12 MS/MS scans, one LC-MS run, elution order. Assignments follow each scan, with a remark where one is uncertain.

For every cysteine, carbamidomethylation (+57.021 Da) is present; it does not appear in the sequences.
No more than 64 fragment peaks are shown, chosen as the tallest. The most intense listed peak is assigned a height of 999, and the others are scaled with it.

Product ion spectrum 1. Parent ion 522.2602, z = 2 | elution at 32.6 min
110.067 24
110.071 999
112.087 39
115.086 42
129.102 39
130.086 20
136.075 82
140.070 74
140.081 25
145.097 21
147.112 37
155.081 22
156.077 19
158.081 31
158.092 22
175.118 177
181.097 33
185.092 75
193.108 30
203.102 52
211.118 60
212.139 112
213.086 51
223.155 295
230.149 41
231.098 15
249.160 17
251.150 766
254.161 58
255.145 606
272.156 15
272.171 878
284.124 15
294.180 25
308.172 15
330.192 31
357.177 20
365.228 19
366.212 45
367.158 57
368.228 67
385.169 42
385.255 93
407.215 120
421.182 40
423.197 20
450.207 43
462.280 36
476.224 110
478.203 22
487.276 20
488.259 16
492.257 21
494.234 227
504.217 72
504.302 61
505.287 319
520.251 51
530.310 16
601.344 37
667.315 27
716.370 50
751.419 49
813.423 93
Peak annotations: 147.112 is y1, 294.180 is y2, 530.310 is y4, 601.344 is y5, 716.370 is y6, 813.423 is y7, 407.215 is y7(2+), 231.098 is b2, 129.102 is y1-H2O, 130.086 is y1-NH3, 213.086 is b2-H2O, 203.102 is a2, 284.124 is internal-PDA, 308.172 is internal-AHV, 385.169 is internal-TPDA, 421.182 is internal-PDAH, 423.197 is internal-DAHV, 520.251 is internal-PDAHV, 667.315 is internal-PDAHVF, 110.071 is immonium H
Likeliest peptide: ETPDAHVFK
Estimated confidence: 85%
Monoisotopic mass: 1042.5084 Da; Backbone bonds with an ion: 6 of 8

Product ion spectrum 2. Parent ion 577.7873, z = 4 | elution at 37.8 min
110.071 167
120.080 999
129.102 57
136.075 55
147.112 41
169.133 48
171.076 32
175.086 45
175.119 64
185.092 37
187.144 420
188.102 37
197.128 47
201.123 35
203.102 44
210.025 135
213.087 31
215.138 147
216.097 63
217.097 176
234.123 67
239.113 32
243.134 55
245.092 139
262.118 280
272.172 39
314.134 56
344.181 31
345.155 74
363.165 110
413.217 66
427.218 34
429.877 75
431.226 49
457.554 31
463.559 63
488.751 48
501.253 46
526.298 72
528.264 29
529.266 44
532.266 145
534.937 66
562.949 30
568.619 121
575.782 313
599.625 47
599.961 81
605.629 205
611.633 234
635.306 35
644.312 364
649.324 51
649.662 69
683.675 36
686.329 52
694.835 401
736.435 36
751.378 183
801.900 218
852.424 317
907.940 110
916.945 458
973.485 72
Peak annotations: 175.119 is y1, 272.172 is y2, 488.751 is y9(2+), 532.266 is y10(2+), 575.782 is y11(2+), 644.312 is y12(2+), 429.877 is y12(3+), 694.835 is y13(2+), 463.559 is y13(3+), 751.378 is y14(2+), 501.253 is y14(3+), 801.900 is y15(2+), 534.937 is y15(3+), 852.424 is y16(2+), 568.619 is y16(3+), 916.945 is y17(2+), 611.633 is y17(3+), 973.485 is y18(2+), 649.324 is y18(3+), 262.118 is b2, 363.165 is b3, 635.306 is y12-H2O(2+), 907.940 is y17-H2O(2+), 245.092 is b2-NH3, 345.155 is b3-H2O, 686.329 is b13-H2O(2+), 234.123 is a2, 171.076 is internal-GP[+15.9949], 185.092 is internal-P[+15.9949]A, 187.144 is internal-TI-CO, 188.102 is internal-NT-CO, 197.128 is internal-TI-H2O, 203.102 is internal-TT, 215.138 is internal-TI, 216.097 is internal-NT, 239.113 is internal-TH, 243.134 is internal-IE, 344.181 is internal-TIE, 110.071 is immonium H, 120.080 is immonium F, 136.075 is immonium Y, 649.662 is y18(3+) 13C
Likeliest peptide: FNTIETTLTHSSGP[+15.9949]ASYGRPR
Estimated confidence: 70%

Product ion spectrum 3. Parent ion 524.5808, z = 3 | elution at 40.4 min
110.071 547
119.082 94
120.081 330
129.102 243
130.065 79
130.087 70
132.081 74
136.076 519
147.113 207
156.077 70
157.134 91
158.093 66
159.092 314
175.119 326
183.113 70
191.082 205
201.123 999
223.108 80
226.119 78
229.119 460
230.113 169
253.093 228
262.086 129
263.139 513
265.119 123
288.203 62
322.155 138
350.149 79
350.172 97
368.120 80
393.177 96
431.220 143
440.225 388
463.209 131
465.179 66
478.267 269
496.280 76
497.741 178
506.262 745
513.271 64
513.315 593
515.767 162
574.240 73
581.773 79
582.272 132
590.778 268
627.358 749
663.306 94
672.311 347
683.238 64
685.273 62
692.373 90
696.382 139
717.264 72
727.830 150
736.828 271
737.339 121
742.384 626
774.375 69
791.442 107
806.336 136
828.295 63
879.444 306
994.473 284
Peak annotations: 175.119 is y1, 288.203 is y2, 513.315 is y4, 627.358 is y5, 742.384 is y6, 879.444 is y7, 440.225 is y7(2+), 994.473 is y8, 497.741 is y8(2+), 590.778 is y9(2+), 672.311 is y10(2+), 736.828 is y11(2+), 229.119 is b2, 158.093 is y1-NH3, 581.773 is y9-H2O(2+), 582.272 is y9-NH3(2+), 663.306 is y10-H2O(2+), 727.830 is y11-H2O(2+), 201.123 is a2, 226.119 is internal-PQ, 253.093 is internal-DH, 322.155 is internal-YW-CO, 350.149 is internal-YW, 368.120 is internal-DHN[+0.9840], 465.179 is internal-YWD, 110.071 is immonium H, 136.076 is immonium Y, 159.092 is immonium W
Likeliest peptide: VEYWDHN[+0.9840]NPQIR
Estimated confidence: 98%
Monoisotopic mass: 1570.7165 Da; Backbone bonds with an ion: 10 of 11

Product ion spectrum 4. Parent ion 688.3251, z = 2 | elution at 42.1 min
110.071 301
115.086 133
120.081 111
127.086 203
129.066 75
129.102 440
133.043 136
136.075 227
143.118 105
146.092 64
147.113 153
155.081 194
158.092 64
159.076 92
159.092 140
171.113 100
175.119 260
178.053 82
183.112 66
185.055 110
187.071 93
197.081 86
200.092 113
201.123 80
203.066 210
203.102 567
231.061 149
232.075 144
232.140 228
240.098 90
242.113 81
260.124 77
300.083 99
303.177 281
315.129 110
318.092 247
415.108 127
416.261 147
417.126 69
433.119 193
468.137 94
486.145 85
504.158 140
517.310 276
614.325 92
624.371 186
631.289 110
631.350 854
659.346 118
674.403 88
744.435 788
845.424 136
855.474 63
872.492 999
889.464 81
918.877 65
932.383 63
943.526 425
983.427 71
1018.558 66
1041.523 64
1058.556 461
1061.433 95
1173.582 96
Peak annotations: 175.119 is y1, 232.140 is y2, 303.177 is y3, 416.261 is y4, 517.310 is y5, 631.350 is y6, 744.435 is y7, 872.492 is y8, 943.526 is y9, 1058.556 is y10, 1173.582 is y11, 203.066 is b2, 318.092 is b3, 433.119 is b4, 504.158 is b5, 158.092 is y1-NH3, 614.325 is y6-NH3, 855.474 is y8-NH3, 1041.523 is y10-NH3, 185.055 is b2-H2O, 300.083 is b3-H2O, 415.108 is b4-H2O, 486.145 is b5-H2O, 129.066 is internal-AG, 159.076 is internal-N[+0.9840]A-CO, 187.071 is internal-N[+0.9840]A, 231.061 is internal-N[+0.9840]D, 315.129 is internal-N[+0.9840]AQ, 417.126 is internal-N[+0.9840]DN[+0.9840]A
Likeliest peptide: SN[+0.9840]DN[+0.9840]AQINTLAGR
Estimated confidence: 98%
Monoisotopic mass: 1374.6375 Da; Backbone bonds with an ion: 11 of 12

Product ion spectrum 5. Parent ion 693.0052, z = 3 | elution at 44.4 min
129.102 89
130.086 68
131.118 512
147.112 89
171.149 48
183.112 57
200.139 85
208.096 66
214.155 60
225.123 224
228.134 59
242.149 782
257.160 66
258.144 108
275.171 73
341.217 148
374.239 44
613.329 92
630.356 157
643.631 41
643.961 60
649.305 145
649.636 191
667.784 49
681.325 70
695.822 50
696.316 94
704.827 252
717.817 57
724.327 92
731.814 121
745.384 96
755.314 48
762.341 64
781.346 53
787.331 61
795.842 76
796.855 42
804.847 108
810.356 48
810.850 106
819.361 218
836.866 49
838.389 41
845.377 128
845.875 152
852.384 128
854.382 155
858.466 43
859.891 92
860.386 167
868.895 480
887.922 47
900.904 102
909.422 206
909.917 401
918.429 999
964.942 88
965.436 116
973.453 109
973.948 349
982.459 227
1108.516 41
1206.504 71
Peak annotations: -
Likeliest peptide: unknown

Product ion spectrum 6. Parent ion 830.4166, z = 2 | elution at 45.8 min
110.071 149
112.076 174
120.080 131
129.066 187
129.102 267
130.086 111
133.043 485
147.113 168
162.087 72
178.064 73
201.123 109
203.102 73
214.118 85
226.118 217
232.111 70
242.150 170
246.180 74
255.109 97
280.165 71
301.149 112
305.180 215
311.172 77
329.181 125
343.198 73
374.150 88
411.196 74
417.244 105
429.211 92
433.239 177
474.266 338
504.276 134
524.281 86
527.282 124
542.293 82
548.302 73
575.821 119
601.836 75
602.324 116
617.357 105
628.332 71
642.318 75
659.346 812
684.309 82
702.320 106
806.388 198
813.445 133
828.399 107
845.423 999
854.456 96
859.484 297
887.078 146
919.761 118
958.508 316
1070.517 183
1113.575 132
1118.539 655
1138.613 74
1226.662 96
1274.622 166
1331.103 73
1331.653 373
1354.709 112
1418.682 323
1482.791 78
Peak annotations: 147.113 is y1, 246.180 is y2, 417.244 is y4, 474.266 is y5, 602.324 is y6, 659.346 is y7, 845.423 is y8, 958.508 is y9, 1118.539 is y10, 1274.622 is y11, 1331.653 is y12, 1418.682 is y13, 129.066 is b2, 242.150 is b3, 329.181 is b4, 542.293 is b6, 702.320 is b7, 129.102 is y1-H2O, 130.086 is y1-NH3, 343.198 is y3-NH3, 642.318 is y7-NH3, 828.399 is y8-NH3, 311.172 is b4-H2O, 524.281 is b6-H2O, 684.309 is b7-H2O, 201.123 is internal-LS, 214.118 is internal-GK[+27.9949], 301.149 is internal-SGK[+27.9949], 374.150 is internal-GK[+27.9949]C, 133.043 is immonium C(cam)
Likeliest peptide: GALSGK[+27.9949]CIWGQGGNVK
Estimated confidence: 90%
Monoisotopic mass: 1658.8199 Da; Backbone bonds with an ion: 13 of 15

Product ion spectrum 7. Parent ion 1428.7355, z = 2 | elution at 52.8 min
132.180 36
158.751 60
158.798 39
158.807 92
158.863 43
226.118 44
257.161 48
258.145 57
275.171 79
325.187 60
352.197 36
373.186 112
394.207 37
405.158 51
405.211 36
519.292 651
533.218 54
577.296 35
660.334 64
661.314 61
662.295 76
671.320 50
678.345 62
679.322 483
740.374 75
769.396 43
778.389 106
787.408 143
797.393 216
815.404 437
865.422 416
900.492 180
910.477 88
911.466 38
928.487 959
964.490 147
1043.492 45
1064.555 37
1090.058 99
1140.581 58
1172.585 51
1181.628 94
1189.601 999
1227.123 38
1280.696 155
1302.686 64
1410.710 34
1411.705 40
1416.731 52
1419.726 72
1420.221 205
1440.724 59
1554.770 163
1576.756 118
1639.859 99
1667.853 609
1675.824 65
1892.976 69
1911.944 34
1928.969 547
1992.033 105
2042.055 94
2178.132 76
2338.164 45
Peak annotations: 275.171 is y2, 519.292 is y4, 679.322 is y5, 778.389 is y6, 865.422 is y7, 964.490 is y8, 1189.601 is y10, 1302.686 is y11, 1416.731 is y12, 1576.756 is y13, 1675.824 is y14, 1928.969 is y16, 2042.055 is y17, 1090.058 is y18(2+), 1140.581 is y19(2+), 405.211 is b3, 577.296 is b5, 678.345 is b6, 815.404 is b7, 928.487 is b8, 1181.628 is b10, 1280.696 is b11, 1440.724 is b12, 1554.770 is b13, 1667.853 is b14, 1892.976 is b16, 1992.033 is b17, 2178.132 is b19, 2338.164 is b20, 257.161 is y2-H2O, 258.145 is y2-NH3, 662.295 is y5-NH3, 1172.585 is y10-NH3, 1911.944 is y16-NH3, 660.334 is b6-H2O, 661.314 is b6-NH3, 797.393 is b7-H2O, 910.477 is b8-H2O, 911.466 is b8-NH3, 787.408 is a7, 900.492 is a8, 1639.859 is a14, 1419.726 is p-H2O(2+), 1420.221 is p-NH3(2+), 226.118 is internal-PQ, 325.187 is internal-NIP, 352.197 is internal-THL, 373.186 is internal-PFQ, 405.158 is internal-CPF, 533.218 is internal-CPFQ, 671.320 is internal-PQVSVC
Likeliest peptide: IYQTATHLPRVCNIPQVSVCPFQK
Estimated confidence: 75%

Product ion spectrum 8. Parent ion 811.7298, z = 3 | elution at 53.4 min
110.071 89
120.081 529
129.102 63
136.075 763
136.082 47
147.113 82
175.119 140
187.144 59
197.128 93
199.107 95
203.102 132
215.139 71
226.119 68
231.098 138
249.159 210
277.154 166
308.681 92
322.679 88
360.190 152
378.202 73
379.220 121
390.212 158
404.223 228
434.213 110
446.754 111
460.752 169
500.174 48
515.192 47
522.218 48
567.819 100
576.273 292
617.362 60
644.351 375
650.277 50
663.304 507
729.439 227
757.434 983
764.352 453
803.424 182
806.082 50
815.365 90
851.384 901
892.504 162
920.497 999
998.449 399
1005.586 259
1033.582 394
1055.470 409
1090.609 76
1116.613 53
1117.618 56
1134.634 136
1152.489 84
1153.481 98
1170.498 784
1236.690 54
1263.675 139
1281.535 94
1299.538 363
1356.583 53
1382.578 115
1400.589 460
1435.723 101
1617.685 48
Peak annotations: 175.119 is y1, 404.223 is y3, 576.273 is y5, 663.304 is y6, 764.352 is y7, 851.384 is y8, 998.449 is y9, 1055.470 is y10, 1170.498 is y11, 1299.538 is y12, 650.277 is y12(2+), 1400.589 is y13, 434.213 is b3, 644.351 is b5, 322.679 is b5(2+), 757.434 is b6, 379.220 is b6(2+), 920.497 is b7, 460.752 is b7(2+), 1033.582 is b8, 1134.634 is b9, 567.819 is b9(2+), 1263.675 is b10, 1435.723 is b12, 1152.489 is y11-H2O, 1153.481 is y11-NH3, 1281.535 is y12-H2O, 1382.578 is y13-H2O, 1116.613 is b9-H2O, 729.439 is a6, 892.504 is a7, 1005.586 is a8, 187.144 is internal-IT-CO, 197.128 is internal-IT-H2O, 203.102 is internal-TE-CO, 215.139 is internal-IT, 231.098 is internal-TE, 249.159 is internal-IY-CO, 277.154 is internal-IY, 360.190 is internal-YIT-H2O, 378.202 is internal-YIT, 120.081 is immonium F, 136.075 is immonium Y, 1117.618 is b9-H2O 13C
Likeliest peptide: YRNPLIYITEN[+0.9840]GFSTSGDQTR
Estimated confidence: 99%
Monoisotopic mass: 2432.1608 Da; Backbone bonds with an ion: 15 of 20

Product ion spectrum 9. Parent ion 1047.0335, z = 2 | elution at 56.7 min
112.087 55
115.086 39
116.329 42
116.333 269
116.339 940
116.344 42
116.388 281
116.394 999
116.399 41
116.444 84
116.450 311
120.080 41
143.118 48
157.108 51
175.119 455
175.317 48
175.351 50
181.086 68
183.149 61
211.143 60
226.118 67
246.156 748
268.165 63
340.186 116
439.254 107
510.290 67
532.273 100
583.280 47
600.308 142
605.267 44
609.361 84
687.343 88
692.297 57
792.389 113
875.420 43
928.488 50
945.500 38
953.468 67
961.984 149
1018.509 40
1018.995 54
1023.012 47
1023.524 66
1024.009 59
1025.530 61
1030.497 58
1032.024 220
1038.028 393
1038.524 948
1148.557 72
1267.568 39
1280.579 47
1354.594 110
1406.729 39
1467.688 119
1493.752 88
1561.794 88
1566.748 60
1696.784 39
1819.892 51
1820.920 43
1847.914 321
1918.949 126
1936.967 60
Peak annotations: 175.119 is y1, 246.156 is y2, 600.308 is y5, 687.343 is y6, 928.488 is y8, 1148.557 is y10, 1561.794 is y14, 961.984 is y17(2+), 268.165 is b3, 532.273 is b5, 945.500 is b9, 1406.729 is b13, 1493.752 is b14, 1847.914 is b17, 1918.949 is b18, 157.108 is y1-H2O, 583.280 is y5-NH3, 953.468 is y17-NH3(2+), 143.118 is a2, 1038.028 is p-H2O(2+), 1038.524 is p-NH3(2+), 183.149 is internal-LP-CO, 211.143 is internal-LP, 226.118 is internal-PQ, 112.087 is immonium R-NH3
Likeliest peptide: GLPLEVISNGYQISPQEAR and a sodium ion in place of a proton (+21.982 Da), position not fixed by the fragments
Estimated confidence: 90%

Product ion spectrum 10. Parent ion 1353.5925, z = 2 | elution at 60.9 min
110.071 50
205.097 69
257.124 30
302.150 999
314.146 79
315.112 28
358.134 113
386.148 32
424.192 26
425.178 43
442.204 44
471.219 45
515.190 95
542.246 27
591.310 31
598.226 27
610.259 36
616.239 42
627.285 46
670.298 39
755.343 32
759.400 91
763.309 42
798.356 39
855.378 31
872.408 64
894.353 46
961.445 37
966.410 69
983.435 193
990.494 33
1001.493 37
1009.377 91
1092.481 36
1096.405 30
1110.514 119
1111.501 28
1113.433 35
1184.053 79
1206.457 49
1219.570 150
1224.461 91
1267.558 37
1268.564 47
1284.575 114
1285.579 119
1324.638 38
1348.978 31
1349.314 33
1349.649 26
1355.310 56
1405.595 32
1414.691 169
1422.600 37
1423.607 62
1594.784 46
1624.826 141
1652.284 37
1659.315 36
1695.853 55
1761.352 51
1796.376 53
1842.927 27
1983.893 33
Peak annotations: 205.097 is y1, 302.150 is y2, 1284.575 is y11, 961.445 is b9, 1092.481 is b10, 1422.600 is b13, 1267.558 is y11-NH3, 314.146 is internal-QGQ, 315.112 is internal-PGC, 386.148 is internal-PGCA, 442.204 is internal-QGQQ, 515.190 is internal-PGCAE, 616.239 is internal-PGCAET, 670.298 is internal-PMQGQQ, 1268.564 is y11-NH3 13C, 1285.579 is y11 13C, 1423.607 is b13 13C
Likeliest peptide: VVPGCAETFMDSQPMQGQQQGQPW
Estimated confidence: 60%

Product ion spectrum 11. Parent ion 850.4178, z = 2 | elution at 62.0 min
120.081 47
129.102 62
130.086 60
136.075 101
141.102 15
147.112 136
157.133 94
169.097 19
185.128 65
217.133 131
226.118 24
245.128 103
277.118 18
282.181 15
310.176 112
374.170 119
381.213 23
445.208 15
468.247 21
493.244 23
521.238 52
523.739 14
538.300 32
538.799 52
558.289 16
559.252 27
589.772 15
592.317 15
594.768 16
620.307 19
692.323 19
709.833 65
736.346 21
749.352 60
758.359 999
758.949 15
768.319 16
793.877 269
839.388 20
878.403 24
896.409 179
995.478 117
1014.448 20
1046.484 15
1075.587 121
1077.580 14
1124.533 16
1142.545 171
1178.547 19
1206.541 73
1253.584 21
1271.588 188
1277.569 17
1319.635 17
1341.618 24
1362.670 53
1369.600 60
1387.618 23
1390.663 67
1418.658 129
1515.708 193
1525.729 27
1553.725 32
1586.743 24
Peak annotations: -
Likeliest peptide: not identified

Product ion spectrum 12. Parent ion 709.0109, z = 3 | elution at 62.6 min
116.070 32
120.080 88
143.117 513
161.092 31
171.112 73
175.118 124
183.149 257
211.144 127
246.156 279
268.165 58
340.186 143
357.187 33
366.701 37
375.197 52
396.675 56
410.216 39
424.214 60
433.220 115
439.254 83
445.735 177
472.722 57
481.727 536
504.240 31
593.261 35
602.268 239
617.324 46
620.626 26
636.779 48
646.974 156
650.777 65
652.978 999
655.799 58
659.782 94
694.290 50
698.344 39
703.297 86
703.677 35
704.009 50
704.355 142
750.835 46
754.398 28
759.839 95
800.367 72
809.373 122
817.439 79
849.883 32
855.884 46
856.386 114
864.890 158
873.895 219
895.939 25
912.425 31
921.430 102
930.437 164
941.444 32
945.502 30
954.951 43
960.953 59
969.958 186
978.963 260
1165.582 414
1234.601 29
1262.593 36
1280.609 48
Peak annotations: -
Likeliest peptide: not identified

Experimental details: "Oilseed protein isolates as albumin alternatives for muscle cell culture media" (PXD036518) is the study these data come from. Experimental condition: organism: Brassica napus; material: rapeseed protein isolate; extract: alkaline extraction, acid precipitation, soluble at pH 7.2, ultrafiltration 3 kDa. Enzyme: trypsin. These are HCD spectra acquired on Orbitrap Exploris 480.